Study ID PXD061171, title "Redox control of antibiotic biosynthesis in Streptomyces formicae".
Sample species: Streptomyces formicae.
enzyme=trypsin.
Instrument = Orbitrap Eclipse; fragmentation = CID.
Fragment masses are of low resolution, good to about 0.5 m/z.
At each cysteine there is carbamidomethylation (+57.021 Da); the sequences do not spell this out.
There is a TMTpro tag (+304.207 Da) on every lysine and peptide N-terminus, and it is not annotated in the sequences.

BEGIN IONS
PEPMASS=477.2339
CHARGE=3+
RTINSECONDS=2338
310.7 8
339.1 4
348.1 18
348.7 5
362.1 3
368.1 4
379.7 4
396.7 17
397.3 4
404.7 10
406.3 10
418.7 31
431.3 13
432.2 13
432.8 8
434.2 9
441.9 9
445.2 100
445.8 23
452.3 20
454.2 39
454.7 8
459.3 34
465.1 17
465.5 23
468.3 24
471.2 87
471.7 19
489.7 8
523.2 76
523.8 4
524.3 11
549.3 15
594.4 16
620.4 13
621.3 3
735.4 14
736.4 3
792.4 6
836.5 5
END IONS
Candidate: EDADTAANYR (secure)
Modifications: only the fixed ones; Molecular formula: C53[13C]7H93N15[15N]2O23; Source protein: UPF0182 protein KY5_5326 (KY5_5326, A0A291QFT9); Position in protein: 374-383; Organism: Streptomyces formicae; Neutral mass: 1428.680 Da
Interpreted peaks: [(339.1, "y6-H2O++"), (348.1, "y6++"), (396.7, "y7-H2O++"), (406.3, "a1+"), (418.7, "b5++"), (432.2, "y8-H2O++"), (434.2, "b1+"), (445.2, "b6-H2O++"), (452.3, "y3+"), (454.2, "b6++"), (471.2, "precursor-H2O+++"), (523.2, "y4+"), (549.3, "b2+"), (594.4, "y5+"), (620.4, "b3+"), (621.3, "b3+ M+1"), (735.4, "b4+"), (736.4, "b4+ M+1"), (792.4, "y7-H2O+"), (836.5, "b5+")]